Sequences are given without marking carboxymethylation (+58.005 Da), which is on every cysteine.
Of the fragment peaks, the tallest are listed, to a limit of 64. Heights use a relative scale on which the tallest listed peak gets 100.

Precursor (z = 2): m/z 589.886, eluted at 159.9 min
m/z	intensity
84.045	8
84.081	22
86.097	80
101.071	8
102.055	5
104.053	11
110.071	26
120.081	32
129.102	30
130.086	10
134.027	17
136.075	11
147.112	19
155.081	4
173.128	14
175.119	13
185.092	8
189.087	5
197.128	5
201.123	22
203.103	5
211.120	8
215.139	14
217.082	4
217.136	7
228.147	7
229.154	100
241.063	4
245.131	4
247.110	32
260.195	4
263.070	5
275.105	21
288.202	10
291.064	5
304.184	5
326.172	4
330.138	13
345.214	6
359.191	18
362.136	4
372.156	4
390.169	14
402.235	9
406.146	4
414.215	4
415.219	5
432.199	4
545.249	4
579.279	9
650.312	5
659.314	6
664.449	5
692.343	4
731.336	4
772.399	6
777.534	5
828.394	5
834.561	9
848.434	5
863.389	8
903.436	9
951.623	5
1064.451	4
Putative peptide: ARPIIILGPTK (prob. 75%)
Precursor neutral mass: 1177.757 Da
Annotation:
84.045	8	?
84.081	22	K-NH3 immonium
86.097	80	L/I immonium
101.071	8	?
102.055	5	?
104.053	11	?
110.071	26	?
120.081	32	?
129.102	30	y1-H2O
130.086	10	y1-NH3
134.027	17	?
136.075	11	?
147.112	19	y1
155.081	4	?
173.128	14	?
175.119	13	?
185.092	8	?
189.087	5	?
197.128	5	?
201.123	22	?
203.103	5	?
211.120	8	b2-NH3
215.139	14	?
217.082	4	?
217.136	7	?
228.147	7	b2
229.154	100	?
241.063	4	?
245.131	4	?
247.110	32	?
260.195	4	?
263.070	5	?
275.105	21	?
288.202	10	?
291.064	5	?
304.184	5	?
326.172	4	?
330.138	13	?
345.214	6	y3
359.191	18	?
362.136	4	?
372.156	4	?
390.169	14	?
402.235	9	y4
406.146	4	?
414.215	4	?
415.219	5	?
432.199	4	?
545.249	4	?
579.279	9	?
650.312	5	?
659.314	6	?
664.449	5	b6
692.343	4	?
731.336	4	?
772.399	6	?
777.534	5	b7
828.394	5	?
834.561	9	b8
848.434	5	?
863.389	8	?
903.436	9	?
951.623	5	y9
1064.451	4	?

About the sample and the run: The study covers Callithrix jacchus and Mus musculus. The sample: health: normal; time: adult; extract: postsynaptic density fraction. The protease used was trypsin. MS/MS on Q Exactive HF-X, fragmentation by HCD.